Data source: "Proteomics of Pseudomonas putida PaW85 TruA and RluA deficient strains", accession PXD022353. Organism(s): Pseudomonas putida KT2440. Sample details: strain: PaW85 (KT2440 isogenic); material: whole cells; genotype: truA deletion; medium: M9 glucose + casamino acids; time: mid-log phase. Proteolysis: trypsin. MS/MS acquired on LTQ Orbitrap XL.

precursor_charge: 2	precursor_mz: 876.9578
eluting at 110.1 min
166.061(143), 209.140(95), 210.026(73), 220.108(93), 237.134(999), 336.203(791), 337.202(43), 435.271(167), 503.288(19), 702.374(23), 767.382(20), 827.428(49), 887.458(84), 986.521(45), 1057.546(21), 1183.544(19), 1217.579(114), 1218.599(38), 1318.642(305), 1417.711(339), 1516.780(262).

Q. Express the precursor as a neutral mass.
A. Computed: 1751.901 Da. Method: (m/z − 1.00728) × 2.

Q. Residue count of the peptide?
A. The peptide has 16 residues.

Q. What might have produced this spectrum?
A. VHVVTC(cam)AVNAAQNIEK, probability 99%

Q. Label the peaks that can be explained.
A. 237.134: b2, 336.203: b3, 1417.711: y13, 1318.642: y12, 1516.780: y14, 435.271: b4, 1217.579: y11, 209.140: a2, 887.458: y8, 827.428: y15^2, 986.521: y9, 702.374: y6, 1057.546: y10, 767.382: b7, 503.288: y4

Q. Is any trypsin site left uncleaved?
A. No.

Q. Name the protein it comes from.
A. Cell division protein FtsA (ftsA, Q88N72), residues 158 to 173.